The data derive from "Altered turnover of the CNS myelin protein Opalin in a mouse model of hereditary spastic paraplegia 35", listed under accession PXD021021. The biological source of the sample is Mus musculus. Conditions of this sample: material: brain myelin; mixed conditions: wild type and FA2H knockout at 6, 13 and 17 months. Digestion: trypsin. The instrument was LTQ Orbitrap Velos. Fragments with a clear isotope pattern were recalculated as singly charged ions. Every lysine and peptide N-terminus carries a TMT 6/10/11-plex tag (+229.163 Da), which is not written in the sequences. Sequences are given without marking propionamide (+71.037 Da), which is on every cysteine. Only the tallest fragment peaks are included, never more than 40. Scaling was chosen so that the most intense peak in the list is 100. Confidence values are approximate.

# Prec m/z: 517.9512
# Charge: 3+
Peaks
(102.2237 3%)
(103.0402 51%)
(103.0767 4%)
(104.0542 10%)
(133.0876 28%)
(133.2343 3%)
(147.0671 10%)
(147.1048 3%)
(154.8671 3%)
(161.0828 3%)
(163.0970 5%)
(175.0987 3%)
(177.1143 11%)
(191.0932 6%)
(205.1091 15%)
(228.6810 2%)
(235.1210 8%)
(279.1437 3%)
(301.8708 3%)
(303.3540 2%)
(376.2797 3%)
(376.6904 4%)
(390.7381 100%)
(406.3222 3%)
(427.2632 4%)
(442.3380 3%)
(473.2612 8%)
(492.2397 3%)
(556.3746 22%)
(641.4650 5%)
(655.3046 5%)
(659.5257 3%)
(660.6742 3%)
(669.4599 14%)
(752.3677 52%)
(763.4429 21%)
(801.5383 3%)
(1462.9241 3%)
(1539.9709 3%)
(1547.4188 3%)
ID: LVNIMPYESTR, 99%
Elemental formula: C66[13C]4H115N16[15N]O20S; Calculated mass: 1550.8330 Da; Explained intensity: 26%; Bond coverage: 5 of 10; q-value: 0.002; Protein: Receptor-type tyrosine-protein phosphatase delta (Ptprd, Q64487); Residues: 1675-1685; Measured neutral mass: 1550.832 Da; Stretches of unproven order: L1-N3, E8-R11
Ion assignments: y6 752.3677, b3 556.3746, b4 669.4599, imm(M) 104.0542, y5 655.3046, a4 641.4650, y6++ 376.6904, y4 492.2397